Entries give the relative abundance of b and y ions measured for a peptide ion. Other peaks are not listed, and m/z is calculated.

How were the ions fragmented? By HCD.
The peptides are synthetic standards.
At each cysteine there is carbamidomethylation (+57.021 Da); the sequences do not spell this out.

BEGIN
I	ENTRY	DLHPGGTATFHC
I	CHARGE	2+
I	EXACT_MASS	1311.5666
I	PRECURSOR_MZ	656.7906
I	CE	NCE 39
m/z, rel. int., Annotation
366.177, 100, b3
316.107, 98, y2
947.404, 32, y9
179.048, 25, y1
463.176, 21, y3
564.224, 13, y4
850.351, 13, y8
635.261, 6, y5
793.330, 6, y7
749.358, 5, b8
474.206, 4, y9^2
499.241, 3, b10^2
577.273, 3, b6
678.321, 3, b7
736.308, 2, y6
997.474, 2, b10
END

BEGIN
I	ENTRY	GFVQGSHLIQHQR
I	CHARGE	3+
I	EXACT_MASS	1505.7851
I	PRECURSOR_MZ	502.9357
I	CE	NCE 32
m/z, rel. int., Annotation
651.855, 100, y11^2
538.291, 83, y9^2
205.097, 48, b2
602.321, 45, y10^2
681.379, 41, y5
568.295, 39, y4
794.463, 25, y6
440.236, 23, y3
466.265, 23, y7^2
602.815, 23, b11^2
175.119, 11, y1
303.178, 11, y2
304.166, 9, b3
509.781, 9, y8^2
1075.576, 9, y9
931.522, 7, y7
397.735, 3, y6^2
1018.554, 3, y8
341.193, 1, y5^2
END

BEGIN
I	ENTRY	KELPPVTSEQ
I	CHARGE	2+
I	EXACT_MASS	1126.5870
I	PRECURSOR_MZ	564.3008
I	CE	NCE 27
m/z, rel. int., Annotation
147.076, 100, y1
757.373, 98, y7
371.229, 89, b3
664.403, 59, b6
981.525, 55, b9
765.451, 33, b7
464.199, 29, y4
852.483, 20, b8
660.320, 19, y6
468.282, 15, b4
363.151, 14, y3
276.119, 13, y2
258.145, 5, b2
283.171, 5, b5^2
491.266, 5, b9^2
383.229, 4, b7^2
565.334, 3, b5
870.457, 3, y8
332.705, 2, b6^2
563.267, 2, y5
END

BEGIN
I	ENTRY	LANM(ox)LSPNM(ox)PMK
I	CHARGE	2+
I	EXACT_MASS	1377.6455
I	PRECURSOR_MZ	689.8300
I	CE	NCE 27
m/z, rel. int., Annotation
820.369, 100, y7
733.337, 90, y6
933.453, 48, y8
597.769, 34, y10^2
446.207, 31, b4
375.206, 30, y3
299.171, 19, b3
559.291, 16, b5
1080.489, 11, y9
185.128, 10, b2
646.323, 10, b6
540.748, 8, y9^2
633.288, 8, y11^2
147.113, 6, y1
522.241, 6, y4
1004.454, 6, b9
1194.532, 6, y10
636.284, 4, y5
278.153, 1, y2
END

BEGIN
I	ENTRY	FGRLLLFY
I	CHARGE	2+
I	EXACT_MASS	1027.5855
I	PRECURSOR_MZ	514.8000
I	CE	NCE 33
m/z, rel. int., Annotation
700.450, 100, b6
182.081, 48, y1
847.519, 48, b7
587.366, 29, b5
329.150, 26, y2
361.198, 6, b3
474.282, 5, b4
350.729, 2, b6^2
881.524, 2, y7
294.187, 1, b5^2
END

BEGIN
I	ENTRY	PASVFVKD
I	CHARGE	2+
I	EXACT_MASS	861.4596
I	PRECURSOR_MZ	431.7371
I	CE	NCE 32
m/z, rel. int., Annotation
262.140, 100, y2
169.097, 64, b2
765.414, 47, y7
256.129, 44, b3
502.266, 43, b5
355.198, 42, b4
134.045, 39, y1
694.377, 39, y6
361.208, 33, y3
508.277, 27, y4
607.345, 9, y5
601.334, 7, b6
END

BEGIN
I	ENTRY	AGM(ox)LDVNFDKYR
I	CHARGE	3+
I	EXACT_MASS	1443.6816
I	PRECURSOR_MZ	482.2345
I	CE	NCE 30
m/z, rel. int., Annotation
585.301, 100, y9^2
528.759, 65, y8^2
842.416, 51, y6
471.246, 46, y7^2
466.277, 32, y3
581.304, 32, y4
728.373, 29, y5
276.101, 24, b3
421.711, 23, y6^2
338.182, 22, y2
1056.511, 22, y8
687.330, 20, y11^2
941.484, 20, y7
175.119, 17, y1
658.819, 17, y10^2
129.066, 15, b2
1169.595, 9, y9
364.690, 7, y5^2
233.642, 5, y3^2
291.156, 2, y4^2
389.185, 1, b4
603.281, 1, b6
END

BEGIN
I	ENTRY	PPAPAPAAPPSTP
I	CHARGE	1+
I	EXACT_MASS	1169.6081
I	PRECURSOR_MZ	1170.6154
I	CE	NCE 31
m/z, rel. int., Annotation
498.256, 100, y5
673.367, 78, b8
434.240, 30, b5
602.330, 23, b7
266.150, 15, b3
1055.552, 12, b12
363.203, 11, b4
737.383, 11, y8
1073.563, 7, y12
401.203, 6, y4
770.420, 6, b9
905.473, 4, y10
531.293, 3, b6
END